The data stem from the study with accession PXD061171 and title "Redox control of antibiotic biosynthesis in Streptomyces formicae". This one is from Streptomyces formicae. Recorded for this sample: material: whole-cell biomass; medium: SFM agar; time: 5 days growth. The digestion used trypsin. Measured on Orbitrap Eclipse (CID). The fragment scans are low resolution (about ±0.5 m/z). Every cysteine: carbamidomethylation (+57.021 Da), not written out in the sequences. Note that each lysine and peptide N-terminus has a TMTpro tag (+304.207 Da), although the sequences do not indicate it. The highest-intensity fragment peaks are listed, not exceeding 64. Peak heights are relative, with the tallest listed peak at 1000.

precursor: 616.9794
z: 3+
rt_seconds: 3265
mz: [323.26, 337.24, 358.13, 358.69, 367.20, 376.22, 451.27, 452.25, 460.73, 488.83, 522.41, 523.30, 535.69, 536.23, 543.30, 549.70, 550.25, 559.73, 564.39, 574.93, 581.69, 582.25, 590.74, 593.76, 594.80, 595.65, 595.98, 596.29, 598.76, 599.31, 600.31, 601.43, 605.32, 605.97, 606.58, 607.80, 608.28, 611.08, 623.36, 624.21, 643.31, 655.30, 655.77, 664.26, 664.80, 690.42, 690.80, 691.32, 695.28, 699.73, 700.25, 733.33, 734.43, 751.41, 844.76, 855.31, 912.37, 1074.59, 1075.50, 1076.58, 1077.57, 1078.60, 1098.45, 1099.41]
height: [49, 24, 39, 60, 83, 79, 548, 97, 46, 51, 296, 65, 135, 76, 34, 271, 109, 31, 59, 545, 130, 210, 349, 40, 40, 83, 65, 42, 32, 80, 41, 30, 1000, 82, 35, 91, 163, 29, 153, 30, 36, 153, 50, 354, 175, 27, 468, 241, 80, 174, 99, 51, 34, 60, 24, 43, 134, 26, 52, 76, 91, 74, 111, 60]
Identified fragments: 451.27 is y1 +K, 522.41 is y2 +A, 623.36 is y3 +T, 751.41 is y4 +Q, 376.22 is y4^2, 695.28 is b3 +CTE, 855.31 is b4 +C, 912.37 is b5 +G, 1098.45 is b6 +W, 549.70 is b6^2, 664.26 is b8^2 +QT, 699.73 is b9^2 +A, 655.30 is b8-H2O^2, 690.80 is b9-H2O^2, 452.25 is y1 iso1, 523.30 is y2 iso1, 624.21 is y3 iso1, 1099.41 is b6 iso1
Potential peptides:
1. CTECGWQTAK (0.99)
Mods: only the fixed ones
Intensity explained: 39%
Bonds covered: 7 of 9
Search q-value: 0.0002
Source protein: DNA repair protein RadA (radA, A0A291QD67)
Location: 19-28
Neutral mass: 1847.916 Da